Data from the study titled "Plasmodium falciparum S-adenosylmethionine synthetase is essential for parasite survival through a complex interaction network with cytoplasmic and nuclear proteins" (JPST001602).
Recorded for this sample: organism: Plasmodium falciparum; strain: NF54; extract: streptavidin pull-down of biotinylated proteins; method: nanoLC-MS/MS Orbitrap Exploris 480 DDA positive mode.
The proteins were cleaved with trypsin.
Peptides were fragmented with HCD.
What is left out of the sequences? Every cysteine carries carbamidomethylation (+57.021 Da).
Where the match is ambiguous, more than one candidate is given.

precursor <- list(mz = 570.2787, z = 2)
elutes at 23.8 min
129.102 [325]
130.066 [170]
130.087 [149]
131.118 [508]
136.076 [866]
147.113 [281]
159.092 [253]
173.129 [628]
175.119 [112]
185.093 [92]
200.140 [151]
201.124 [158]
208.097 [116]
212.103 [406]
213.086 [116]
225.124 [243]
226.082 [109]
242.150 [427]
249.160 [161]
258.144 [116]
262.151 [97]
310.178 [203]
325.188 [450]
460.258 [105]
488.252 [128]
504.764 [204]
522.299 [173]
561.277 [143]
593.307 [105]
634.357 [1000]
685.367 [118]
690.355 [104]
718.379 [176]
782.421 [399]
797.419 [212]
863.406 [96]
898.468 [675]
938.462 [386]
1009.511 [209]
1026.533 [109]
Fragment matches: 175.119 y1; 262.151 y2; 522.299 y4; 685.367 y5; 782.421 y6; 226.082 b2-17; 561.277 precursor-18^2+; 136.076 immonium Y
Assignment: QNDPYFISR (confidence 0.99)
Mods: none
Error: +1.9 ppm
Matched intensity: 19%
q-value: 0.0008
Order not fixed by the main ion series: Q1-D3, F6-I7